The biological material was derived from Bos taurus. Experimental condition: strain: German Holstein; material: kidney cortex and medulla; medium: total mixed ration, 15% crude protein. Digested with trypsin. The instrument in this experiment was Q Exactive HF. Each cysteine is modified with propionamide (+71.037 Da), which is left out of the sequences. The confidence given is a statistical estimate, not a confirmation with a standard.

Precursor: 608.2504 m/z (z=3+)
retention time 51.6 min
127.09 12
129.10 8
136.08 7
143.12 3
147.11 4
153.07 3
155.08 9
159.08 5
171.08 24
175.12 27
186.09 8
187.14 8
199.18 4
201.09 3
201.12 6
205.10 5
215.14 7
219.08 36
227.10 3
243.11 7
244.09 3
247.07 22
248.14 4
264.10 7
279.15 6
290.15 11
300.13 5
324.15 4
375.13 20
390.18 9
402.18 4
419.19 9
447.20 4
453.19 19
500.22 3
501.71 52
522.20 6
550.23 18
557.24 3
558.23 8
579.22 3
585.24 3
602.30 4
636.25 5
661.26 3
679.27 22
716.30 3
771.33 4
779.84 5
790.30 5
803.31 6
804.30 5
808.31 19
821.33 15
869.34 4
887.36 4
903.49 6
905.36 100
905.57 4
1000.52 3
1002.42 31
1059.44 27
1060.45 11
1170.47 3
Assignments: 175.12 [y1], 290.15 [y2], 419.19 [y3], 550.23 [y4], 679.27 [y5], 808.31 [y6], 905.36 [y7], 453.19 [y7(2+)], 1002.42 [y8], 501.71 [y8(2+)], 1059.44 [y9], 247.07 [b2], 375.13 [b3], 522.20 [b4], 579.22 [b5], 636.25 [b6], 821.33 [b8], 661.26 [y5-18], 790.30 [y6-18], 887.36 [y7-18], 1170.47 [y10-17], 585.24 [y10-18(2+)], 716.30 [y13-17(2+)], 779.84 [y14-18(2+)], 803.31 [b8-18], 804.30 [b8-17], 219.08 [a2], 127.09 [internal GP-28], 155.08 [internal GP], 186.09 [internal GQ], 205.10 [internal FG], 227.10 [internal PE], 243.11 [internal GGQ], 300.13 [internal GGQG], 324.15 [internal PPE], 390.18 [internal QFGG]
First choice: DMQFGGQGPPEEMEDR
Estimated probability: 99%
Modified residues: none
Elemental formula: C74H111N21O29S2
Precursor error: -0.2 ppm
Explained intensity: 77%
Backbone bonds with an ion: 14 of 15
From protein: Podocalyxin (PODXL, F1MLI8)
Location: 390-405
Organism: Bos taurus
Order not fixed by the main ion series: D1-M2